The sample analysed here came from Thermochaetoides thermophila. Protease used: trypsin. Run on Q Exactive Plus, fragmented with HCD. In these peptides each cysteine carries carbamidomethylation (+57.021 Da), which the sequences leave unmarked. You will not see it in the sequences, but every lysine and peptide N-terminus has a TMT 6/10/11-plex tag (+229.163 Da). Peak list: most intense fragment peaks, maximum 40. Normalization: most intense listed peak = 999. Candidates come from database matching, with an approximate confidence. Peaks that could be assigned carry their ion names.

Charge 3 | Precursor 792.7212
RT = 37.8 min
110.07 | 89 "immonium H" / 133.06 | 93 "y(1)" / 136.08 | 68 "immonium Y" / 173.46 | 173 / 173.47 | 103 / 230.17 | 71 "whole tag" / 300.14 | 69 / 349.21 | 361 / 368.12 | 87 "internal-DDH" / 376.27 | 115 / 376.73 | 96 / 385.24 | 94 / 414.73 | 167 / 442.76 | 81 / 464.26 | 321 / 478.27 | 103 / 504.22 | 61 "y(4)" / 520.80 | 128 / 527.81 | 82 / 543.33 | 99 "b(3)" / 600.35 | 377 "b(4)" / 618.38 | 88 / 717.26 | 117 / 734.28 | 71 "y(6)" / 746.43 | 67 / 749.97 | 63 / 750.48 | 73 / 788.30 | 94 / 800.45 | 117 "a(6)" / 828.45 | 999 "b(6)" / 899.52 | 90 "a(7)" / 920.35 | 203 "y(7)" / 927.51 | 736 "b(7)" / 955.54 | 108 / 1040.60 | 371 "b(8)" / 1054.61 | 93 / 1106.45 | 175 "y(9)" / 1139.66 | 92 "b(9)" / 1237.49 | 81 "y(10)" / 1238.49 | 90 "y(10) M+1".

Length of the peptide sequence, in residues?
Number of residues: 19.

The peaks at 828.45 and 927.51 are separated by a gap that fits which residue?
The distance between the peaks is 99.06, which fits the residue mass of valine (V), 99.07.

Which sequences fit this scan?
ALEGPMVLVMSVWDDHYAN
Probability: 99%